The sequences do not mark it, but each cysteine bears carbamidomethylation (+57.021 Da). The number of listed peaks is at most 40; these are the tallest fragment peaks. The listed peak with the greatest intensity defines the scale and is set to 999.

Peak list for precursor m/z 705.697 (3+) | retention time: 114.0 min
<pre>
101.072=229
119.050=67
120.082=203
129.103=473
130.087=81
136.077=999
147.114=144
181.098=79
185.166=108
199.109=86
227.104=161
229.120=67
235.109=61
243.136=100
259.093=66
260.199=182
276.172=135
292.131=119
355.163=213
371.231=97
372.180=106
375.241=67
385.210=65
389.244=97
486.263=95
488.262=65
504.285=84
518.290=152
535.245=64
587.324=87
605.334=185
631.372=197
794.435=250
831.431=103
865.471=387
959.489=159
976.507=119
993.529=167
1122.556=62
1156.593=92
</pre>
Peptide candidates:
* FKVETPEQYQAYLEELK (0.99)
Modifications: none | Calculated monoisotopic mass: 2114.0572 Da | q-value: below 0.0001 | Taxon: Candida albicans | Observed mass: 2114.069 Da | Residues the ladder does not order: F1-K2, P6-E7
Fragment ions:
<pre>
101.072=229 Q immonium
119.050=67 none
120.082=203 F immonium
129.103=473 y1-H2O
130.087=81 y1-NH3
136.077=999 Y immonium
147.114=144 y1
181.098=79 int TP-H2O
185.166=108 none
199.109=86 int TP
227.104=161 int PE
229.120=67 int VE
235.109=61 int AY
243.136=100 int LE
259.093=66 int EE
260.199=182 y2
276.172=135 b2
292.131=119 int QY
355.163=213 int PEQ
371.231=97 y3-H2O
372.180=106 int LEE
375.241=67 b3
385.210=65 none
389.244=97 y3
486.263=95 none
488.262=65 y8-H2O²⁺
504.285=84 b4
518.290=152 y4
535.245=64 int YLEE
587.324=87 b5-H2O
605.334=185 b5
631.372=197 y5
794.435=250 y6
831.431=103 b7
865.471=387 y7
959.489=159 b8
976.507=119 y8-NH3
993.529=167 y8
1122.556=62 b9
1156.593=92 y9
</pre>

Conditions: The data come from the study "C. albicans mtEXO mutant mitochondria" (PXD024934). Derived from Candida albicans. Conditions of this sample: material: isolated mitochondria; extract: FASP trypsin digest. Protease for the digest: trypsin. The spectra come from LTQ Orbitrap Elite, and fragmentation was by HCD.